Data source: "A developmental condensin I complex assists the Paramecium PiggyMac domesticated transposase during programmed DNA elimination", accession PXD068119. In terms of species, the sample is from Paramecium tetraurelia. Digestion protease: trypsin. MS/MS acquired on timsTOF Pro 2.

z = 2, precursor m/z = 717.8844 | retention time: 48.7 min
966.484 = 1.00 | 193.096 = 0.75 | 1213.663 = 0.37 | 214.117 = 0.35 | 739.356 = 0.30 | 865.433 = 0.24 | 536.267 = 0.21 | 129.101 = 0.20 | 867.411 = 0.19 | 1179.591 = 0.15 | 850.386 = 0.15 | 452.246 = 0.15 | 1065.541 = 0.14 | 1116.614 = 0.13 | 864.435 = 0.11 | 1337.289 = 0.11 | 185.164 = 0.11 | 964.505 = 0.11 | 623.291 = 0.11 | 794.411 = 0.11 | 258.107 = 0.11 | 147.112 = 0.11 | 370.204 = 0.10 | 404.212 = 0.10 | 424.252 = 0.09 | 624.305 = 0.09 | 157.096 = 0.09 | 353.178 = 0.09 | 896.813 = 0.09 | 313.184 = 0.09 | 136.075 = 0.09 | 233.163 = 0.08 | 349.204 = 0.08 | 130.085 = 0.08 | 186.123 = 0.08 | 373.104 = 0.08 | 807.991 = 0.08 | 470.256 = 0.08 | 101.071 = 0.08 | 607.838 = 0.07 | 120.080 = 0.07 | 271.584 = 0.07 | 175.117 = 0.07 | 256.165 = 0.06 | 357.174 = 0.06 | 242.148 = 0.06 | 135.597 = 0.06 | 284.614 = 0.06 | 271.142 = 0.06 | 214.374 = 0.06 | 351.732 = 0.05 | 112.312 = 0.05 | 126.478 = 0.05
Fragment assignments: 101.071 immonium Q, 120.080 immonium F, 129.101 a2, 130.085 y1-NH3, 147.112 y1, 157.096 b2, 256.165 b3, 313.184 internal VVN, 349.204 y3, 353.178 b4-NH3, 370.204 b4, 452.246 b5-NH3, 739.356 y7, 850.386 y8-NH3, 867.411 y8, 966.484 y9, 1065.541 y10, 1179.591 y11
Top candidate: GVVNVVQGGFETTK (0.99)
Calculated monoisotopic mass: 1433.7514 Da | Mass error: +2.0 ppm | Explained intensity: 41% | Bonds covered: 8 of 13 | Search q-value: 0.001 | Measured neutral mass: 1433.754 Da